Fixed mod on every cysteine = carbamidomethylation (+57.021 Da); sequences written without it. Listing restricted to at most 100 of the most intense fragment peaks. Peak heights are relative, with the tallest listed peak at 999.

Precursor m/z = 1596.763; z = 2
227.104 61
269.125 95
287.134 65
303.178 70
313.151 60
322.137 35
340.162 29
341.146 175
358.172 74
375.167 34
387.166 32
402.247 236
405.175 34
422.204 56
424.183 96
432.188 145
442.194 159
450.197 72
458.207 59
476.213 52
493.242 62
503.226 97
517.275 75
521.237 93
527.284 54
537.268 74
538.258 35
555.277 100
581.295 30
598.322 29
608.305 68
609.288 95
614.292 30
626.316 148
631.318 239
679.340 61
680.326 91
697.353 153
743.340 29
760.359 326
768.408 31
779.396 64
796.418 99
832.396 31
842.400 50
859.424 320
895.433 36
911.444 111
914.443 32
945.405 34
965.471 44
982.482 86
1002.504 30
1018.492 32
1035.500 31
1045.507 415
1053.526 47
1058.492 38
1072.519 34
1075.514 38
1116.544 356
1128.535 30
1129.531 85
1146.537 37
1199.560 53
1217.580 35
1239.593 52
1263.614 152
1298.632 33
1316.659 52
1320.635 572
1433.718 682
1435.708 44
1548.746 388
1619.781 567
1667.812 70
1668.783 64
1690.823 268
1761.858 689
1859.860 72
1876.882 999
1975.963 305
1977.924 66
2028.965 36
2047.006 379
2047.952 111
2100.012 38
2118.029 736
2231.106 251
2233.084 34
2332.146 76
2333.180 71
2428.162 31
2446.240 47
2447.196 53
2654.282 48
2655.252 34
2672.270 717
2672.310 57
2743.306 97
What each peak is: 303.178 = y2; 402.247 = y3; 517.275 = y4; 631.318 = y5; 760.359 = y6; 859.424 = y7; 1045.507 = y8; 1116.544 = y9; 1263.614 = y10; 1320.635 = y11; 1433.718 = y12; 1548.746 = y13; 1619.781 = y14; 1690.823 = y15; 1761.858 = y16; 1876.882 = y17; 1975.963 = y18; 2047.006 = y19; 2118.029 = y20; 2231.106 = y21; 2332.146 = y22; 2672.310 = y25; 287.134 = b4; 450.197 = b5; 521.237 = b6; 1075.514 = b11; 1146.537 = b12; 1217.580 = b13; 1316.659 = b14; 614.292 = y5-NH3; 743.340 = y6-NH3; 842.400 = y7-NH3; 1859.860 = y17-NH3; 2028.965 = y19-H2O; 2100.012 = y20-H2O; 2654.282 = y25-H2O; 2655.252 = y25-NH3; 269.125 = b4-H2O; 432.188 = b5-H2O; 503.226 = b6-H2O; 945.405 = b10-NH3; 1058.492 = b11-NH3; 1128.535 = b12-H2O; 1199.560 = b13-H2O; 1298.632 = b14-H2O; 422.204 = a5; 493.242 = a6; 227.104 = internal PE; 322.137 = internal SAY; 341.146 = internal PEN; 442.194 = internal PENT; 555.277 = internal PENTL; 626.316 = internal PENTLA
Top candidate: GASAYAPENTLAAVDAAADLGFAWVENDVQR - almost certain
Modified residues: none
Chemical formula: C140H210N38O48
Monoisotopic mass: 3191.5160 Da
Intensity explained: 75%
Bond coverage: 24 of 30
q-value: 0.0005
Protein match: Glycerophosphoryl diester phosphodiesterase (ugpQ4, A0ABY3ZA53)
Location: 42-72
Order taken from the database: G1-A4, P7-N9, Q30-R31

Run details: Sample organism: Streptomyces rimosus subsp. rimosus. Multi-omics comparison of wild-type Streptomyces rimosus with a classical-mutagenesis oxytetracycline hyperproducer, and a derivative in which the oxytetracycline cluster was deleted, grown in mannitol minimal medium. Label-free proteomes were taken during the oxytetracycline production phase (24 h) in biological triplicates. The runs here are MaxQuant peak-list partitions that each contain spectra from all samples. For digestion, trypsin was used. Note that the instrument was Q Exactive HF. Fragment m/z values are singly charged equivalents where a charge could be assigned, and as recorded otherwise.